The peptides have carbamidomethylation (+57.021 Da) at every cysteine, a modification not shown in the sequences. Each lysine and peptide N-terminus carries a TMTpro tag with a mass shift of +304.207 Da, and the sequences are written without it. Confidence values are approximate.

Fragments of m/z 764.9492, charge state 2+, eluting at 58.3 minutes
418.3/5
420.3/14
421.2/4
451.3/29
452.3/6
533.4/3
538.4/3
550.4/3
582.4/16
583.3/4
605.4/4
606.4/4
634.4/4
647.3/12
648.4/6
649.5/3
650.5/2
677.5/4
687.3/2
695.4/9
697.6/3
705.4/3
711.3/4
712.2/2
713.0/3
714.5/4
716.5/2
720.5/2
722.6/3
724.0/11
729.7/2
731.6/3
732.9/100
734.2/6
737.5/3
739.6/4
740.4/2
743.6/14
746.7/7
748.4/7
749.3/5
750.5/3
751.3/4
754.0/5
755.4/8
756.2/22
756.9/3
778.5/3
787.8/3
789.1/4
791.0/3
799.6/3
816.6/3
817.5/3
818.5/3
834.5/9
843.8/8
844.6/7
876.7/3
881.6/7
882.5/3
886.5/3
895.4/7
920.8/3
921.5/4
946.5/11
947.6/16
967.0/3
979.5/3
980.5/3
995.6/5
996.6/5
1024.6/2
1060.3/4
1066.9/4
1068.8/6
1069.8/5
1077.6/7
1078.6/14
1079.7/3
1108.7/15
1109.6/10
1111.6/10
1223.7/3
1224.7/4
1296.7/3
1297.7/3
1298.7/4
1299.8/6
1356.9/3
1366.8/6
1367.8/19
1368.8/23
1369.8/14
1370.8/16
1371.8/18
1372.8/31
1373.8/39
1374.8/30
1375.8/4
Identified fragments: 418.3 is b1; 451.3 is y1; 452.3 is y1 isotope; 582.4 is y2; 583.3 is y2 isotope; 606.4 is a3; 634.4 is b3; 695.4 is y3; 705.4 is b4; 756.2 is prec-18^2+; 834.5 is b5; 947.6 is b6; 1024.6 is y6; 1078.6 is b7; 1079.7 is b7 isotope; 1111.6 is y7
Candidate peptides:
1. LSEAELMK	good, 90%
Chemical formula: C55[13C]14H119N11[15N]4O20S; Calculated mass: 1527.8828 Da; Precursor mass error: +0.7 ppm; Intensity explained: 19%; From protein: Optineurin (OPTN, Q96CV9); Observed mass: 1527.884 Da

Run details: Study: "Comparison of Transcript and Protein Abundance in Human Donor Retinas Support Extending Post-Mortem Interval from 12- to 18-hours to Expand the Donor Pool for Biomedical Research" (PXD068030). Organism of origin: Homo sapiens. The sample: material: retina (macular punch inferior to fovea); mixed in multiplex: post-mortem interval 12 h and 18 h, 7 donors; fraction: high pH fraction 27% acetonitrile. The peptides come from proteins digested with trypsin. Measured on Orbitrap Eclipse (CID). Fragment masses are of low resolution, good to about 0.5 m/z.